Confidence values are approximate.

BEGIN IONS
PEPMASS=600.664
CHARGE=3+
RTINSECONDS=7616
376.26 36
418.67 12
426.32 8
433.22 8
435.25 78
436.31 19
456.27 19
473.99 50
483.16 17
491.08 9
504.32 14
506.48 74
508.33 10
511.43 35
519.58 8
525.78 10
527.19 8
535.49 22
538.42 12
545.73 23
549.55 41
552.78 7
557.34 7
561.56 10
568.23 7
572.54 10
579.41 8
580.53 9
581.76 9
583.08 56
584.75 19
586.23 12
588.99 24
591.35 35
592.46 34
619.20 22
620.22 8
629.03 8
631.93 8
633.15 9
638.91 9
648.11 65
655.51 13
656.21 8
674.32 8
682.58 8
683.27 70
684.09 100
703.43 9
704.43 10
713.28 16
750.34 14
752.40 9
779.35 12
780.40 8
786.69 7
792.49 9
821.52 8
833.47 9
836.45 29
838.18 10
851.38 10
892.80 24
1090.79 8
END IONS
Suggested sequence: [TMT6plex]-LYIMTLGC[Carbamidomethyl]LAPYR, 99%
Modifications: a TMT 6/10/11-plex tag on the N-terminus and carbamidomethylation on C8
Elemental formula: C80[13C]4H135N18[15N]O20S2
Monoisotopic mass: 1798.9677 Da
Explained intensity: 43%
Bonds covered: 5 of 12
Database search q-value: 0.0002
Taxon: Homo sapiens
Observed mass: 1798.970 Da
Fragment matches:
* 435.25 = y3
* 779.35 = y6
* 836.45 = y7
* 418.67 = y7^2
* 525.78 = y9^2
* 750.34 = b4
* 851.38 = b5
* 426.32 = b5^2
* 483.16 = b6^2
* 511.43 = b7^2
* 683.27 = b10^2
* 833.47 = b5-H2O
* 473.99 = b6-H2O^2
* 506.48 = y4 or b2
* 619.20 = y5 or b3
* 638.91 = b9-H2O^2 or y11-H2O^2
* 648.11 = b9^2 or y11^2
* 436.31 = y3 M+1
* 780.40 = y6 M+1

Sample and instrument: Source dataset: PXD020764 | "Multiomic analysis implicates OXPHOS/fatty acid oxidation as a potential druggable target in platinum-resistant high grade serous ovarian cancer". Species of origin: Homo sapiens. The sample: material: cells; health: high grade serous ovarian cancer; extract: acetyl-lysine peptide enrichment (acetylome); multiplexed conditions: cell line pairs (platinum-sensitive and resistant), carboplatin 8 h, 24 h or vehicle, plus bridge channel. The protease here was trypsin. The instrument in this experiment was Orbitrap Fusion; ions were fragmented by CID. Fragment tolerance: 0.5 m/z.